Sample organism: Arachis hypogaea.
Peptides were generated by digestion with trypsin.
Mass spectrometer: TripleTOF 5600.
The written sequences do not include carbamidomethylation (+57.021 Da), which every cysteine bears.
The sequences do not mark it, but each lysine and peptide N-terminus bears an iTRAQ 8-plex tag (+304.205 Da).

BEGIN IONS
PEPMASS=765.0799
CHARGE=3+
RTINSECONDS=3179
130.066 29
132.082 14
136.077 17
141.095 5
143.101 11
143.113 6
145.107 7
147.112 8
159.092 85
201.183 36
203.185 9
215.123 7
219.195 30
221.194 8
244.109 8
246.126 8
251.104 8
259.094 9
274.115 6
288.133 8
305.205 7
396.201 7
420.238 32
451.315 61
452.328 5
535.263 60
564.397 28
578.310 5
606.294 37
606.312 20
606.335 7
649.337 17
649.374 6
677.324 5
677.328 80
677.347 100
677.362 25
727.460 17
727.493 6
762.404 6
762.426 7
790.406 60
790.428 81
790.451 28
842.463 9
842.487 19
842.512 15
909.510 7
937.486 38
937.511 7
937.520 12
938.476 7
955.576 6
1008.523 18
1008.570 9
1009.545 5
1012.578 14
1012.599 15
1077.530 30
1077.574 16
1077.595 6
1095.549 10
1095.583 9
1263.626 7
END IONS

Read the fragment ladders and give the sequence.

Precursor m/z 765.0799, charge 3+, neutral mass 2292.218 Da.

y ions: C-terminus first, starting mass water plus a proton (19.018):
y1 451.315: +432.297 = K(+304.21)
y2 564.397: +113.082 = L/I
y3 727.460: +163.063 = Y
y4 842.487: +115.027 = D
y5 955.576: +113.089 = L/I
y6 1012.599: +57.023 = G
The gap from the last y ion to the whole peptide (MH+) is 1280.63, which corresponds to a gap that this step does not resolve

b series read N-terminus first; origin at a proton (1.007):
b1 420.238: +419.231 = D with the terminal +304.21
b2 535.263: +115.025 = D
b3 606.294: +71.031 = A
b4 677.347: +71.053 = A
b5 790.428: +113.081 = L/I
b6 937.486: +147.058 = F
b7 1008.523: +71.037 = A
b8 1095.549: +87.026 = S

Across the two ladders, b 1095.549 to the complement of y 1012.599: 186.08 = W

The matching peptide is DDAALFASWGIDYLK; 2292.225 Da is its calculated mass. Caveat: nothing in these steps tells L from I.

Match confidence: 99%
Annotation: 677.347 -> b(4); 159.092 -> immonium W; 790.428 -> b(5); 451.315 -> y(1); 535.263 -> b(2); 937.486 -> b(6); 606.294 -> b(3); 420.238 -> b(1); 1077.530 -> b(8)-H2O; 564.397 -> y(2); 842.487 -> y(4); 1008.523 -> b(7); 649.337 -> a(4); 727.460 -> y(3); 136.077 -> immonium Y; 1012.599 -> y(6); 1095.549 -> b(8); 937.511 -> y(14)^2; 1263.626 -> b(9)-H2O; 762.426 -> a(5); 274.115 -> internal-SW; 955.576 -> y(5); 578.310 -> a(3)